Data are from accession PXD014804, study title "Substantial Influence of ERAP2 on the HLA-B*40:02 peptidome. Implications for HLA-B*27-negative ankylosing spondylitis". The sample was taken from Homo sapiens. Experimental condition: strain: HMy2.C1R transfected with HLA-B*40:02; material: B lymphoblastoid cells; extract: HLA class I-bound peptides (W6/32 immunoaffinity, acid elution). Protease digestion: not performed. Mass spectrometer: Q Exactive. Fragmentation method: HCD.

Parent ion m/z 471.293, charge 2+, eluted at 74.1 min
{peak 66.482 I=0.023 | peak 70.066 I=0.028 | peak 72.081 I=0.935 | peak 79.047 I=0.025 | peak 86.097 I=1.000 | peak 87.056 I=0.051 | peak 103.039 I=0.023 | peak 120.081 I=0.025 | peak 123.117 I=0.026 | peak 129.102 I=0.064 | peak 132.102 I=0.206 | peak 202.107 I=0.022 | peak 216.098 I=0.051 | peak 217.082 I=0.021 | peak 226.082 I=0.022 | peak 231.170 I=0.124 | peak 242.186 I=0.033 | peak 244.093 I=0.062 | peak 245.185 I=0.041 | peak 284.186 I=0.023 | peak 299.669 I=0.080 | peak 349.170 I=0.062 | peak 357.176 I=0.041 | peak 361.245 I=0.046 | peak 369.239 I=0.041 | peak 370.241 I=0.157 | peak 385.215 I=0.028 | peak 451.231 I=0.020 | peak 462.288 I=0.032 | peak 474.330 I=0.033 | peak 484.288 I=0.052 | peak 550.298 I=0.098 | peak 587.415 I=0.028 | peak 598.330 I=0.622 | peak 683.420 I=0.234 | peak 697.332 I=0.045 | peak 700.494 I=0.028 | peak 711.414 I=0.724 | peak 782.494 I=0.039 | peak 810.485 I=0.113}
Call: REVVNIVL (98%)
Modifications: none | Formula: C42H76N12O12 | Calculated mass: 940.5706 Da | Matched intensity: 79% | Taxon: Homo sapiens | Precursor neutral mass: 940.571 Da | Order taken from the database: R1-V3
Assignments: 72.081 is Imm-V | 86.097 is Imm-L/I | 87.056 is Imm-N | 132.102 is y1 | 231.170 is y2 | 299.669 is b5^2 | 385.215 is b3 | 462.288 is precursor-18^2 | 484.288 is b4 | 598.330 is b5 | 683.420 is a6 | 711.414 is b6 | 810.485 is b7